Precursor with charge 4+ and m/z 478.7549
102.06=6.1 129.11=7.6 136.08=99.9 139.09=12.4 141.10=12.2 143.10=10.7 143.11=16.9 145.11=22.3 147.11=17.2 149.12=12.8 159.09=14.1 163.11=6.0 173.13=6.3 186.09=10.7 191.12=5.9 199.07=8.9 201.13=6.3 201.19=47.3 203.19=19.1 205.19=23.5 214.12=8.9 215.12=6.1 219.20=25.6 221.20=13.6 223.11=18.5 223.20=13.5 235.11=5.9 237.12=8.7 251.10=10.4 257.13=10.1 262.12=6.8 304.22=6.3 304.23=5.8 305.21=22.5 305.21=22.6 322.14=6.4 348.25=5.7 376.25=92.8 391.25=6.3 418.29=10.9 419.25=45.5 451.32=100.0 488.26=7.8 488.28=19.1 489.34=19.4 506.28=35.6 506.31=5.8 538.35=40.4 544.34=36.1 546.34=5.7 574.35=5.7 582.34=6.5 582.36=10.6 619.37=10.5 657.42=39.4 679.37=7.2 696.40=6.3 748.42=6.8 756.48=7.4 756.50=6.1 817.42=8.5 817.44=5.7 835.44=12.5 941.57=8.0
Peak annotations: 451.32 (y1 +K[iTRAQ8plex]), 696.40 (y3 +NM), 419.25 (b1 +[iTRAQ8plex]-N), 506.28 (b2 +S), 619.37 (b3 +L), 835.44 (b5 +ES), 679.37 (y3-NH3), 488.28 (b2-H2O), 817.44 (b5-H2O), 305.21 (cleaved tag)
Candidates: {"[iTRAQ8plex]-NSLESYAFNMK[iTRAQ8plex]": "very high, 99%"}
Chemical formula: C71[13C]14H134N20[15N]2O25S | Calculated mass: 1911.0022 Da | Precursor error: -6.1 ppm | Intensity explained: 23% | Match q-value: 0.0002 | Species: Felis catus | Neutral mass: 1910.990 Da

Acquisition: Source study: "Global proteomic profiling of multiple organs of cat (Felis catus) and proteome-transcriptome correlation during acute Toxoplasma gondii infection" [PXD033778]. Sampled organism(s): Felis catus. Experimental condition: time: 7 days post-infection. Protease used: trypsin. Instrument for these spectra: TripleTOF 5600.